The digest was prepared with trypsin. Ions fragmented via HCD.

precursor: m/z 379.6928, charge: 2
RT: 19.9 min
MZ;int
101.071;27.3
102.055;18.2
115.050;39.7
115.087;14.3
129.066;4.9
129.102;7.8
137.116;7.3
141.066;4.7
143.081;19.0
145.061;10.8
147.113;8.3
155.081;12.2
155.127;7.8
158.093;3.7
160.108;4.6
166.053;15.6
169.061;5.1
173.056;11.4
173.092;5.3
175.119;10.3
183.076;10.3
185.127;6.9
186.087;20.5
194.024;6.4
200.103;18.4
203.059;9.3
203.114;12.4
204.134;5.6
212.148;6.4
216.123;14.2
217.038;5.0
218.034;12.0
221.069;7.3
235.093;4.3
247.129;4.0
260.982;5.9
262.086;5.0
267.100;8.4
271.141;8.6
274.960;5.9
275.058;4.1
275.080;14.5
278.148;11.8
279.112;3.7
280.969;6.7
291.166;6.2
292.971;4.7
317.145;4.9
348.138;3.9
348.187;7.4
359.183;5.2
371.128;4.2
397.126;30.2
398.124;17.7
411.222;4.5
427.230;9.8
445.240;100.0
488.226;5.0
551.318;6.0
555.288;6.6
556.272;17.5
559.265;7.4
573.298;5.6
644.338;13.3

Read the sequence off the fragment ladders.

Precursor record: m/z 379.6928 | charge 2+ | neutral mass 757.371 Da.

y series, C-terminal end first, starting from the mass of water plus a proton (19.018):
y1 147.113: +128.095 = K
y2 204.134: +57.021 = G
y3 291.166: +87.032 = S
y4 348.187: +57.021 = G
y5 445.240: +97.053 = P
y6 573.298: +128.058 = Q
y7 644.338: +71.040 = A
Mass difference, last y ion to MH+: 114.04 = tentatively N, or G + G

b ions, from the N-terminus, starting at a proton (1.007):
b? 115.050: +114.043 = tentatively N, or G + G
b? 186.087: +71.037 = A

From these steps alone: (114.043 Da)AQPGSGK.

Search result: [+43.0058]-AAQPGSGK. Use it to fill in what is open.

Gap 114.043 -> [+43.0058]-A (114.043)
The peptide's calculated mass is 757.372 Da.

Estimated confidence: near certain
Fragment matches: imm(Q) 101.071; b1+ 115.050; y1-H2O+ 129.102; y1+ 147.113; a2+ 158.093; b2+ 186.087; y2+ 204.134; y6-H2O++ 278.148; y3+ 291.166; y4+ 348.187; y5-H2O+ 427.230; y5+ 445.240; y6-H2O+ 555.288; y6-NH3+ 556.272; y6+ 573.298; y7+ 644.338